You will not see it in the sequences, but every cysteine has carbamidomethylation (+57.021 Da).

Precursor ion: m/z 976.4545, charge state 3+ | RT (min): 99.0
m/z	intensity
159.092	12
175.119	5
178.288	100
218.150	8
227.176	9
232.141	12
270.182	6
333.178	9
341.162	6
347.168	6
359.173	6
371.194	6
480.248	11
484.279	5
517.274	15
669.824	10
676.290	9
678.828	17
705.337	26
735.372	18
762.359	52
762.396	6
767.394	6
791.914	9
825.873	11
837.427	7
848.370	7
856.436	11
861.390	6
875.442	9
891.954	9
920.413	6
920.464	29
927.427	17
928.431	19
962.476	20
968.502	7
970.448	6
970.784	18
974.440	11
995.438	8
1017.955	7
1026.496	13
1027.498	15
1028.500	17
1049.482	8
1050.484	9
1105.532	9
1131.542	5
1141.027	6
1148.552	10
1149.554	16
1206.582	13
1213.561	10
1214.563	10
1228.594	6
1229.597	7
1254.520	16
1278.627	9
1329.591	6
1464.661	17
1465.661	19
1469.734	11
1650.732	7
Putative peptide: TPEYDELFSGDPIWATE[Methyl]SIGGMGLDGR
Match confidence: 90%
Modified residues: methylation on E17
Calculated monoisotopic mass: 2926.3331 Da
Explained intensity: 36%
Bond coverage: 15 of 26
Precursor neutral mass: 2926.342 Da
Peak labels:
* 175.119 = y1
* 232.141 = y2
* 347.168 = y3
* 517.274 = y5
* 705.337 = y7
* 762.359 = y8
* 875.442 = y9
* 962.476 = y10
* 1105.532 = y11
* 1206.582 = y12
* 837.427 = y16 2+
* 848.370 = b7
* 995.438 = b8
* 1254.520 = b11
* 1464.661 = b13
* 1650.732 = b14
* 970.448 = precursor-H2O 3+
* 970.784 = precursor-NH3 3+
* 341.162 = WAT-H2O internal
* 359.173 = WAT internal
* 159.092 = imm W
* 1465.661 = b13 M+1

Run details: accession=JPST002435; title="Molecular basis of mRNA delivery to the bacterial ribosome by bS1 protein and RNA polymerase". Sample from Escherichia coli. Sample details: fraction: peptide SEC fraction 7. Proteins were digested with trypsin. Instrument and fragmentation method: Orbitrap Fusion Lumos, HCD.